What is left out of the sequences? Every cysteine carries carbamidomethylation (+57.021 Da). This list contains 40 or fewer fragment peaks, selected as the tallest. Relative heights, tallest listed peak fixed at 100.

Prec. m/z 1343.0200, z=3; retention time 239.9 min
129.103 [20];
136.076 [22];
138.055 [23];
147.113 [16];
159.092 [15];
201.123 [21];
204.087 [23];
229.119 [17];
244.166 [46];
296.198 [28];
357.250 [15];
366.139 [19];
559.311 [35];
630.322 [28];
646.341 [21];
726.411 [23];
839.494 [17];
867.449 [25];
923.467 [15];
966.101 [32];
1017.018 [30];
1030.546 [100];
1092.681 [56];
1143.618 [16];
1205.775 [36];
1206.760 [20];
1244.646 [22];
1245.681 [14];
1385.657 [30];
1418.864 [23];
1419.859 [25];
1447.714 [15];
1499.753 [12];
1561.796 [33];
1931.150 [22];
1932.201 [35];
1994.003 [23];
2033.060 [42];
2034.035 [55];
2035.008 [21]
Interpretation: SKPSEPIQPVNTWEISSLPSSTVTSETLPSSLSPSVEK via the M+1 peak (toss-up, 50%); SKPSEPIQPVN[Deamidated]TWEISSLPSSTVTSETLPSSLSPSVEK (long shot, 10%)
Deamidation and a 13C precursor both add about 1 Da.
Annotated peaks under the best match: 129.103 y_1-H2O | 147.113 y_1 | 159.092 immonium W | 559.311 y_5 | 646.341 y_6 | 867.449 b_8 | 1017.018 y_20 2+ | 1030.546 y_10 | 1143.618 y_11 | 1447.714 b_13-NH3 | 1561.796 y_15 | 1994.003 b_18 | 2033.060 y_20

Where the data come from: The specimen is from Homo sapiens. Experimental condition: material: cells; extract: HLA class I bound peptides (immunoprecipitation); fraction: SCX fraction 1. Fragmentation technique: HCD.